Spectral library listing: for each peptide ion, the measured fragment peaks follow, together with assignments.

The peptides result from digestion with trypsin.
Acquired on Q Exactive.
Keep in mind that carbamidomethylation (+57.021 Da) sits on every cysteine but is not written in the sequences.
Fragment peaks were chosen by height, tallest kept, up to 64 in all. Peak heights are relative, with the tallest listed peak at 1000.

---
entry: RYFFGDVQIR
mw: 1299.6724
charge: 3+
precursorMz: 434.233
moz: [118.0868, 119.0496, 120.0813, 129.1026, 130.0864, 136.0761, 143.1183, 147.1132, 157.1342, 169.1342, 171.1498, 173.1291, 175.1197, 185.1652, 197.1291, 199.1453, 205.1026, 213.1610, 238.1232, 242.1874, 260.1976, 278.1981, 283.1447, 284.1245, 296.1975, 317.1760, 320.1738, 359.2665, 381.2872, 399.2347, 409.2826, 416.2641, 439.2487, 458.3394, 467.2422, 515.3317, 555.3890, 702.4547]
intensity: [18, 45, 591, 169, 60, 1000, 22, 139, 15, 223, 20, 22, 26, 39, 437, 21, 26, 16, 22, 13, 135, 32, 317, 16, 307, 11, 12, 101, 27, 11, 38, 23, 30, 37, 29, 22, 156, 12]
ion: [null, null, "Imm-F", null, null, "Imm-Y", null, null, null, null, null, null, "y1", null, null, null, null, null, null, null, null, null, null, null, null, null, "b2", null, null, "y3-NH3", null, "y3", "a3", null, "b3", "y4", null, null]
Confidence: very high, 99%

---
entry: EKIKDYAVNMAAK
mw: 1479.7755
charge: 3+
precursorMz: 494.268
moz: [102.0557, 104.0536, 110.0721, 120.0812, 129.1027, 130.0870, 136.0762, 137.0346, 143.1183, 147.1132, 159.1126, 169.0968, 171.1130, 175.1192, 187.1443, 200.1390, 201.1234, 207.1133, 214.1197, 218.0957, 218.1503, 222.1237, 225.1353, 226.1180, 228.1341, 240.1347, 242.1859, 244.1293, 246.0916, 251.1023, 258.1448, 262.1506, 289.1874, 317.1286, 335.2072, 339.1770, 345.1596, 350.1364, 353.2207, 357.6968, 371.2293, 375.2343, 388.1635, 393.2183, 420.2296, 442.5964, 490.2625, 517.2429, 534.2709, 578.3281, 596.3441, 621.3020, 621.3387, 633.3427, 667.3817, 704.3751, 731.4084, 735.3439, 757.4222, 802.4489, 830.4412, 867.4339, 964.4633, 1405.4634]
intensity: [80, 98, 35, 35, 1000, 193, 441, 49, 59, 278, 77, 25, 39, 75, 115, 55, 44, 24, 119, 73, 203, 30, 35, 27, 53, 256, 50, 47, 214, 65, 46, 30, 203, 151, 51, 58, 45, 26, 66, 26, 48, 77, 53, 29, 136, 32, 69, 71, 275, 27, 55, 32, 42, 133, 23, 51, 109, 88, 48, 122, 86, 27, 25, 24]
ion: ["a1", "Imm-M", null, null, "y1-H2O", "y1-NH3", "Imm-Y", null, "internal AV-CO", "y1", null, null, "internal AV", null, null, "y2-H2O", "y2-NH3", null, "internal VN", "internal NM-CO", "y2", null, null, null, null, "b2-H2O", "internal KI", "internal KD", "internal NM", null, "b2", null, "y3", "internal NMA", null, null, "internal VNM", "internal DYA", "b3-H2O", null, "b3", null, "internal NMAA", null, "y4", null, null, "y5-NH3", "y5", null, "b5-H2O", null, null, "y6", null, "y7", null, null, null, null, "b7-H2O", "y8", "y9-H2O", null]
Confidence: very high, 99%